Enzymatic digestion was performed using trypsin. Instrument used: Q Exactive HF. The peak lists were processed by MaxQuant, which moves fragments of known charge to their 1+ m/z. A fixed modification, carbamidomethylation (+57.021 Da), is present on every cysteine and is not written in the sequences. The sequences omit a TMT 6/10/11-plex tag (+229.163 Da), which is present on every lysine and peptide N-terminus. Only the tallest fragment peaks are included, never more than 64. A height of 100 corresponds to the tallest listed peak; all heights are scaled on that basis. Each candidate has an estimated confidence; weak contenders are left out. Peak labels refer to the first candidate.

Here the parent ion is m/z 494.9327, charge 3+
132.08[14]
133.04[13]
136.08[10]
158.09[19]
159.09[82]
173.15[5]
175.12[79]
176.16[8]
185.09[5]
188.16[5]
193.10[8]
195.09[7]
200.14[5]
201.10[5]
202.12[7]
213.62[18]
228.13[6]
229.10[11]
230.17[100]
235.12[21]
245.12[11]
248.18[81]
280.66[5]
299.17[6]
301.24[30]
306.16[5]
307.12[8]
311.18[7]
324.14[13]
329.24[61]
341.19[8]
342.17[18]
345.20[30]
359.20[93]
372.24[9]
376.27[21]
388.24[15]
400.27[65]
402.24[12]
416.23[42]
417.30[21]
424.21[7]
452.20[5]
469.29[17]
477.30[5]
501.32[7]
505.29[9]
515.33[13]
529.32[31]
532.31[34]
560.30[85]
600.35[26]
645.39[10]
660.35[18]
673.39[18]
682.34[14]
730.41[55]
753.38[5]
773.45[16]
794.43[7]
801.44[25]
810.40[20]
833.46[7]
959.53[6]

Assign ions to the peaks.
  133.04 Imm-C(cam)
  158.09 y1-NH3
  159.09 Imm-W
  175.12 y1
  185.09 int PS
  230.17 intact tag
  235.12 int HP
  245.12 y2-NH3
  301.24 a1
  324.14 int WH
  329.24 b1
  341.19 y3-H2O
  342.17 y3-NH3
  359.20 y3
  400.27 b2
  452.20 int GAWH
  532.31 a3
  560.30 b3
  645.39 a4
  673.39 b4
  682.34 y5
  730.41 b5
  753.38 y6
  773.45 a6
  801.44 b6
  810.40 y7

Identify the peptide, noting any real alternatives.
VACIGAWHPSR
Confidence: firm, 99%
Competing matches: none